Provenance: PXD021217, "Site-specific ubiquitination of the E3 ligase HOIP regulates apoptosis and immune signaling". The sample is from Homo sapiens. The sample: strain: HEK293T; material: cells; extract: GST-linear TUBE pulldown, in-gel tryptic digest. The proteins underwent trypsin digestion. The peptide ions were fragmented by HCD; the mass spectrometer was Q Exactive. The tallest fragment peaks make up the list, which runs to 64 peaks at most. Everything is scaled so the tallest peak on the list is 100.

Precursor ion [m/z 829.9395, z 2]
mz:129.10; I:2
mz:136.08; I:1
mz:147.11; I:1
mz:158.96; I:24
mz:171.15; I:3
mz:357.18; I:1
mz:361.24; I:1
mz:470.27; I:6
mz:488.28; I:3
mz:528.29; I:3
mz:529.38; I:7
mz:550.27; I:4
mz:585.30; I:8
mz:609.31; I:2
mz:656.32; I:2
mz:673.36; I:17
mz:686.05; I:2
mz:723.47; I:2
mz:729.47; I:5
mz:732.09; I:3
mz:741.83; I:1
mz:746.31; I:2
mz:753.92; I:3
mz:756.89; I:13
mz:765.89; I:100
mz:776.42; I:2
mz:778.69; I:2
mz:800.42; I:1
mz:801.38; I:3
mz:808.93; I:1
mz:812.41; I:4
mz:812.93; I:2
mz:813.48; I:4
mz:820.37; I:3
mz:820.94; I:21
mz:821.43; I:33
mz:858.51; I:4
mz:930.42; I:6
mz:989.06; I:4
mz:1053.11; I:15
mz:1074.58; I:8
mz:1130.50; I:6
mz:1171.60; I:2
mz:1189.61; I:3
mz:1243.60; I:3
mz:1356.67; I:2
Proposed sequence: VVDRDSEEAEIIRK
Probability: 99%
Mods: none | Monoisotopic mass: 1657.8635 Da | Species: Homo sapiens | Stretches of unproven order: V1-D3, S6-E7, A9-E10
Matched peaks:
129.10 y1-18
147.11 y1
171.15 a2
470.27 b4
529.38 y4
585.30 b5
673.36 y11^2
729.47 y6
756.89 b13^2
801.38 b7
820.94 parent-18^2
821.43 parent-17^2
858.51 y7
930.42 b8
1074.58 y9
1130.50 b10
1171.60 y10-18
1189.61 y10
1243.60 b11
1356.67 b12